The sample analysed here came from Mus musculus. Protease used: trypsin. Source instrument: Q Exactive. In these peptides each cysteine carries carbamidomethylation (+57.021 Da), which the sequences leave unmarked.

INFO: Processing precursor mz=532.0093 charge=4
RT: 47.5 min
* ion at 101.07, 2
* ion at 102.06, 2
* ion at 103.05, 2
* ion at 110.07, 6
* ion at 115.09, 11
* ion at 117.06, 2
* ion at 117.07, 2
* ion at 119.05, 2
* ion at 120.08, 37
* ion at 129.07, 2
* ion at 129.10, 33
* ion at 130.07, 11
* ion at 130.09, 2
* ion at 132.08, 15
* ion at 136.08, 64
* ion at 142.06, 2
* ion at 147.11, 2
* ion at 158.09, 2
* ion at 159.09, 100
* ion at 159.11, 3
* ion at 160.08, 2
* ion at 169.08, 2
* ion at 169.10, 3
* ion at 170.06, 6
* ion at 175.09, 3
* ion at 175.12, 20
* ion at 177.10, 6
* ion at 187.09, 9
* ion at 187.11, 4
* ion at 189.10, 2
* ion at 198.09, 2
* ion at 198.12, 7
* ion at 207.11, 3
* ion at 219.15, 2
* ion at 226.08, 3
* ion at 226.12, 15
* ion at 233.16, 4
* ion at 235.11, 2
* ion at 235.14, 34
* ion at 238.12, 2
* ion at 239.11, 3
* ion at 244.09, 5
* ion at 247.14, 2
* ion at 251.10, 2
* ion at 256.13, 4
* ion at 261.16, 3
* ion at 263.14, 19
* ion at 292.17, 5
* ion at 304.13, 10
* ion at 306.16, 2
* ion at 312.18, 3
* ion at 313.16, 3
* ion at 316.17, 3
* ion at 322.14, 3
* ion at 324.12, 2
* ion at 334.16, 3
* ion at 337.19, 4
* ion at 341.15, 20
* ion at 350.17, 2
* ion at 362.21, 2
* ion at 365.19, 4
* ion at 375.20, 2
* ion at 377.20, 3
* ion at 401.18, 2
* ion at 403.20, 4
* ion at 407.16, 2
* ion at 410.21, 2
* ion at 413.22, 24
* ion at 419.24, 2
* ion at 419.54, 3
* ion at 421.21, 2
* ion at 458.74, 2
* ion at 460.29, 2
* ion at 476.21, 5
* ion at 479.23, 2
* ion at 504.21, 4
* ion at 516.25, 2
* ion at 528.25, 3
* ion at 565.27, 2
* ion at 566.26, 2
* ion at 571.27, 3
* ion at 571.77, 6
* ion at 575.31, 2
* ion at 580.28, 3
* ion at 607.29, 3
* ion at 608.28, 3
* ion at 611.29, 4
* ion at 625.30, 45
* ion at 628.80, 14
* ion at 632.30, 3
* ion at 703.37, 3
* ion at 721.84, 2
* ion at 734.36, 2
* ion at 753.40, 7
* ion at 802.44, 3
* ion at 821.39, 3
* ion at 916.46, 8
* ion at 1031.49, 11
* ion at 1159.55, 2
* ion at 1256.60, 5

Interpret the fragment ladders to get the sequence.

Since the precursor at m/z 532.0093 has charge 4+, its neutral mass is 2124.008 Da.

y-ion series, C-terminus onward, starting at 19.018 (water plus a proton):
y1 175.12: +156.10 = R
y2 312.18: +137.06 = H
y3 413.22: +101.04 = T
y4 528.25: +115.03 = D
y5 625.30: +97.05 = P
y6 753.40: +128.10 = K
y7 916.46: +163.06 = Y
y8 1031.49: +115.03 = D
y9 1159.55: +128.06 = Q
y10 1256.60: +97.05 = P
From the last y ion up to MH+: 868.42 = a gap of unknown composition

For the b series, read from the N-terminus and start from a proton (1.007):
b2 263.14: +262.13 = perhaps V + Y (order unknown)
b3 362.21: +99.07 = V

From b 362.21, y 1256.60 and the neutral mass: 507.21 = a gap of unknown composition

Partial sequence: [262.13]V[507.21]PQDYKPDTHR.

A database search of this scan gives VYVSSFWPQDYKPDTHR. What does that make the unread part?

262.13 = VY (calculated 262.132)
507.21 = SSFW (calculated 507.212)
Whole peptide: calculated 2124.006 Da, measured 2124.008.

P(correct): 0.99
Explained peaks:
* 175.12 = y(1)+
* 312.18 = y(2)+
* 413.22 = y(3)+
* 528.25 = y(4)+
* 625.30 = y(5)+
* 313.16 = y(5)++
* 753.40 = y(6)+
* 377.20 = y(6)++
* 916.46 = y(7)+
* 458.74 = y(7)++
* 306.16 = y(7)+++
* 1031.49 = y(8)+
* 516.25 = y(8)++
* 1159.55 = y(9)+
* 580.28 = y(9)++
* 1256.60 = y(10)+
* 628.80 = y(10)++
* 419.54 = y(10)+++
* 721.84 = y(11)++
* 263.14 = b(2)+
* 362.21 = b(3)+
* 158.09 = y(1)-NH3+
* 607.29 = y(5)-H2O+
* 608.28 = y(5)-NH3+
* 571.27 = y(9)-H2O++
* 571.77 = y(9)-NH3++
* 235.14 = a(2)+
* 159.11 = int(VS-CO)
* 169.10 = int(VS-H2O)
* 187.11 = int(VS)
* 198.12 = int(PQ-CO)
* 207.11 = int(SF-CO)
* 226.12 = int(PQ)
* 235.11 = int(SF)
* 239.11 = int(TH)
* 244.09 = int(QD)
* 292.17 = int(YK)
* 304.13 = int(SSF-H2O)
* 322.14 = int(SSF)
* 334.16 = int(FW)
* 341.15 = int(PQD)
* 350.17 = int(YVS)
* 407.16 = int(QDY)
* 421.21 = int(VSSF)
* 504.21 = int(PQDY)
* 632.30 = int(PQDYK)
* 101.07 = Imm-Q
* 110.07 = Imm-H
* 120.08 = Imm-F
* 136.08 = Imm-Y
* 159.09 = Imm-W